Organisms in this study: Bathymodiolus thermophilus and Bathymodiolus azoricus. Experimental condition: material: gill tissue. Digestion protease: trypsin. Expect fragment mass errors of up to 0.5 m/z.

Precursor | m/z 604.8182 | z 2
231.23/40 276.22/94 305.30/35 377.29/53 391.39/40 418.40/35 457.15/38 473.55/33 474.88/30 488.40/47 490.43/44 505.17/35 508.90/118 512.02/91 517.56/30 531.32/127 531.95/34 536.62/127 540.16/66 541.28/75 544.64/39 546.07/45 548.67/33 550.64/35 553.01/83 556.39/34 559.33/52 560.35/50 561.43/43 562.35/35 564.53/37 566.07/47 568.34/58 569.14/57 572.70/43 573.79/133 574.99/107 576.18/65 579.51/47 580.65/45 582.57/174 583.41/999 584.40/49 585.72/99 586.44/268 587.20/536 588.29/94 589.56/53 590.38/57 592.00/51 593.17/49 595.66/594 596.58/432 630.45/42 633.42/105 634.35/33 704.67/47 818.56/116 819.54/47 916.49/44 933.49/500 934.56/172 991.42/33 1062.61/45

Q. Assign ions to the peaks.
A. 305.30 (y3), 418.40 (y4), 633.42 (y6), 818.56 (y8), 933.49 (y9), 531.32 (y10^2), 276.22 (b2), 391.39 (b3), 1062.61 (b10), 916.49 (y9-NH3), 488.40 (b4-NH3), 559.33 (b5-NH3), 595.66 (parent-H2O^2), 634.35 (y6 M+1), 819.54 (y8 M+1), 934.56 (y9 M+1)

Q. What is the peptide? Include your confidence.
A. FKDNASQLSAK 0.99

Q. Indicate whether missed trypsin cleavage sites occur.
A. 1 missed, following K2.

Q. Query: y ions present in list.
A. y3, y4, y6, y8, y9 and y10.